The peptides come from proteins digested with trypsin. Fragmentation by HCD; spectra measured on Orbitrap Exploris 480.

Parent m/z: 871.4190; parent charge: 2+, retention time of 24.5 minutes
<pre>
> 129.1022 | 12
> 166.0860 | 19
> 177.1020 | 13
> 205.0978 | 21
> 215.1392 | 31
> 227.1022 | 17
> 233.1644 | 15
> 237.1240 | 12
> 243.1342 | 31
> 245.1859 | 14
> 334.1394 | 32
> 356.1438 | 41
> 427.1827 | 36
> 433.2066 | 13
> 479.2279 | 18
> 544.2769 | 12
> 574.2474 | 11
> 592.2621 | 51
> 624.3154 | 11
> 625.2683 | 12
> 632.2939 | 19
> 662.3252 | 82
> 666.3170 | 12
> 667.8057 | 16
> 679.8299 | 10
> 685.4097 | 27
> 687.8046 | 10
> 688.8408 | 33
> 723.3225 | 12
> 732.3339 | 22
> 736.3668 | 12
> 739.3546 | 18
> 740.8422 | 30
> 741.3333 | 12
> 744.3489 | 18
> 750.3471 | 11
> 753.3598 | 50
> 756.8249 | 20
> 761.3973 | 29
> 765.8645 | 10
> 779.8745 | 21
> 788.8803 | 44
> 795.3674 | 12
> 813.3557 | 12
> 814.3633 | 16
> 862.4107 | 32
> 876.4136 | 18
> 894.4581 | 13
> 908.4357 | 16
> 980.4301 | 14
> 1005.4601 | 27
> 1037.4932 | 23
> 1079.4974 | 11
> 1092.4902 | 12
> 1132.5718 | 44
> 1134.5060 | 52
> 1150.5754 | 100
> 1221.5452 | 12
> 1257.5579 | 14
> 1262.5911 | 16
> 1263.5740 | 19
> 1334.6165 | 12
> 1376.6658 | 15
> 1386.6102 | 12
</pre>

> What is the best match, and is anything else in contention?
EILEGKHDDLPEEAF
Probability correct: 0.99

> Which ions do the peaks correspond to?
166.0860 y1 | 215.1392 a2 | 227.1022 internal-PE | 237.1240 y2 | 243.1342 b2 | 356.1438 internal-PEE | 427.1827 internal-PEEA | 574.2474 y5-18 | 592.2621 y5 | 624.3154 b11^2+ | 679.8299 b12-18^2+ | 688.8408 b12^2+ | 744.3489 b13-18^2+ | 750.3471 y13^2+ | 753.3598 b13^2+ | 779.8745 b14-18^2+ | 788.8803 b14^2+ | 862.4107 precursor-18^2+ | 1037.4932 b9 | 1132.5718 b10-18 | 1150.5754 b10 | 1257.5579 y11 | 1376.6658 b12 | 1386.6102 y12

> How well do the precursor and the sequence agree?
Calc. m/z 871.4176, error +1.6 ppm.

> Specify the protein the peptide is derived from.
ATP synthase subunit beta (atpD, A0A1M4YJ50, Desulfofundulus australicus), residues 432 to 446 (other genes whose proteins hold it: 1).